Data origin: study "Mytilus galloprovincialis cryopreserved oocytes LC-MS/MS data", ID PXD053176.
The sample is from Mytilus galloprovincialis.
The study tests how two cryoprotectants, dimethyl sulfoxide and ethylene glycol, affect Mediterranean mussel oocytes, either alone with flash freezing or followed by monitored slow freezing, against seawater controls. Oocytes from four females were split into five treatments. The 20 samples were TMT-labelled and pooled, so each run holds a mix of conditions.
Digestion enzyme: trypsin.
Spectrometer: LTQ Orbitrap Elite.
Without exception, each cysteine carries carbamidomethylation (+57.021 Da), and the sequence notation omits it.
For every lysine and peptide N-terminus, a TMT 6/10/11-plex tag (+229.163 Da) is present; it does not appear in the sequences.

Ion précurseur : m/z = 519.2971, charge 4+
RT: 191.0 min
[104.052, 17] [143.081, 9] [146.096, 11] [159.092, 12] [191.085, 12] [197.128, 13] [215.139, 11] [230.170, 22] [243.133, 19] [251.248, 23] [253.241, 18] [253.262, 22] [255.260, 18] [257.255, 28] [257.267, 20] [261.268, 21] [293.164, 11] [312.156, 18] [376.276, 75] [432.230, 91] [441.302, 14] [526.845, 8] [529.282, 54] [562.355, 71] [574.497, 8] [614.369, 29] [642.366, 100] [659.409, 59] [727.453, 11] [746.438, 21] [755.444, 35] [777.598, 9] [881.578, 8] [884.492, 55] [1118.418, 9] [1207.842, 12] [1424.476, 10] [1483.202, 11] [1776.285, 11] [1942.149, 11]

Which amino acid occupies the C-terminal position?
K = lysine.

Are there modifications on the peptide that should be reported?
None.

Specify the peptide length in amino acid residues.
14 residues.

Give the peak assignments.
| m/z | ion |
|---|---|
| 376.28 | y1 +K |
| 562.36 | y2 +W |
| 659.41 | y3 +P |
| 746.44 | y4 +S |
| 432.23 | b2 +SD |
| 529.28 | b3 +P |
| 642.37 | b4 +L |
| 755.44 | b5 +L |
| 884.49 | b6 +E |
| 614.37 | a4 |
| 727.45 | a5 |
| 215.14 | internal LE-28 |
| 243.13 | internal LE |
| 104.05 | immonium M |
| 159.09 | immonium W |
| 230.17 | cleaved tag |

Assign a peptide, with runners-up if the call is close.
SDPLLEISMISPWK
Confidence in the match: firm, 99%
Alternative assignments: none close

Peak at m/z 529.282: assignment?
The peak at m/z 529.282 belongs to b3, i.e. the first 3 residues (SDP), charge 1+.

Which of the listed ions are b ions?
b2, b3, b4, b5 and b6.